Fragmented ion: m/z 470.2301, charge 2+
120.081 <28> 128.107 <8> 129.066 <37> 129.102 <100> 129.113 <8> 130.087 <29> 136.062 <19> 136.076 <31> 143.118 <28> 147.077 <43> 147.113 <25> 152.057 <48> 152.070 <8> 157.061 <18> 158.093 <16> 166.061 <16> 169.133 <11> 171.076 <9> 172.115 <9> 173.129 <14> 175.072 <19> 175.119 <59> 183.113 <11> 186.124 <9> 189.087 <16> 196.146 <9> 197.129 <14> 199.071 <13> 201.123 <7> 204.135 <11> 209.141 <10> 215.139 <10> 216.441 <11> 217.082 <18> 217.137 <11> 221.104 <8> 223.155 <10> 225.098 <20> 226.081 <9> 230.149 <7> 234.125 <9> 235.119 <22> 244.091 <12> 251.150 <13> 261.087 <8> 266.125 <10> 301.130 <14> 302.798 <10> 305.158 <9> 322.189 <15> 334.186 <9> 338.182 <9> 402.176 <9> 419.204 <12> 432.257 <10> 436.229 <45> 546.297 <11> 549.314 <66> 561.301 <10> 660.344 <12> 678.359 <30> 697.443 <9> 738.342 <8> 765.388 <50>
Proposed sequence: SSSEINFR (high, 99%)
Modified residues: none; Elemental formula: C39H62N12O15; Calculated monoisotopic mass: 938.4458 Da; Error: -0.1 ppm; Explained intensity: 37%; Backbone bonds with an ion: 6 of 7; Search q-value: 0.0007; Source protein: LysR-family transcriptional regulator (PMI3695, B4EXP5); Location: 158-165; Neutral mass: 938.446 Da
Peak assignments:
175.119  y1
322.189  y2
436.229  y3
549.314  y4
678.359  y5
765.388  y6
175.072  b2
158.093  y1-NH3
305.158  y2-NH3
419.204  y3-NH3
660.344  y5-H2O
157.061  b2-H2O
244.091  b3-H2O
147.077  a2
120.081  imm(F)
129.113  imm(R)

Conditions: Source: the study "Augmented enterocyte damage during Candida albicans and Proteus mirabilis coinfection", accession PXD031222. Organisms in this study: Candida albicans and Proteus mirabilis HI4320. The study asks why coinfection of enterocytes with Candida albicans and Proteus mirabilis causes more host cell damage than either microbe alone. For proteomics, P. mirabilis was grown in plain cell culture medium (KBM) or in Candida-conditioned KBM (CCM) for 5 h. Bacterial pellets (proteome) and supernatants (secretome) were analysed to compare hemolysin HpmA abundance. Sample conditions: strain: HI4320; medium: KBM cell culture medium; treatment: none (unconditioned medium); time: 5 h. The protease here was trypsin. Measurements were performed with Q Exactive HF as the instrument.